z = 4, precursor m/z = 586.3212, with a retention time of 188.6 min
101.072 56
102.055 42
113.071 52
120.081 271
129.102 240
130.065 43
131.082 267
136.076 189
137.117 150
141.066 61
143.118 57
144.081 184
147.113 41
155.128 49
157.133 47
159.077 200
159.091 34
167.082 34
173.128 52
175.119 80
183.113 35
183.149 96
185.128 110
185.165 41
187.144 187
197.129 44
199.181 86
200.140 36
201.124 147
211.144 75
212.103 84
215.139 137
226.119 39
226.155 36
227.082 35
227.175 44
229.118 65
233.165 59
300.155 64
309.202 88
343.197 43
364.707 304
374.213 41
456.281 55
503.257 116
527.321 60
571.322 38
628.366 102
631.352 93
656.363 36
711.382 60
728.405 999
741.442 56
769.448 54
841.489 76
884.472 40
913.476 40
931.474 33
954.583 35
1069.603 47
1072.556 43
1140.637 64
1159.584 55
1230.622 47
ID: ASASSTN[Deamidated]LKDILADLIPKEQAR (highly likely)
Modified residues: deamidation on N7 | Molecular formula: C100H172N28O36 | Share of listed intensity explained: 54% | From protein: Citrate synthase, mitochondrial (CS, O75390) | Precursor neutral mass: 2341.256 Da | Order not fixed by the main ion series: A1-S2, A3-L12, D14-L15, Q20-A21
Identified fragments: 728.405 = y6 | 364.707 = y6^2 | 131.082 = a2 | 159.077 = b2 | 201.124 = int. N[Deamidated]L-CO | 503.257 = y4 | 185.128 = int. LA | 183.149 = int. IP-CO | 631.352 = y5 | 199.181 = int. IL-CO | 212.103 = b3-H2O | 175.119 = y1 | 841.489 = y7 | 211.144 = int. IP | 229.118 = int. N[Deamidated]L | 300.155 = int. LAD | 1140.637 = y10 | 141.066 = b2-H2O | 711.382 = y6-NH3 | 101.072 = imm. Q | 157.133 = int. LA-CO | 1069.603 = y9 | 227.175 = int. IL | 102.055 = imm. E | 374.213 = y3 | 226.155 = int. PK

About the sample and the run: The sample was prepared from Homo sapiens. Sample details: material: breast tumour tissue (FFPE) spiked with super-SILAC mix. Tandem mass spectra were obtained by HCD.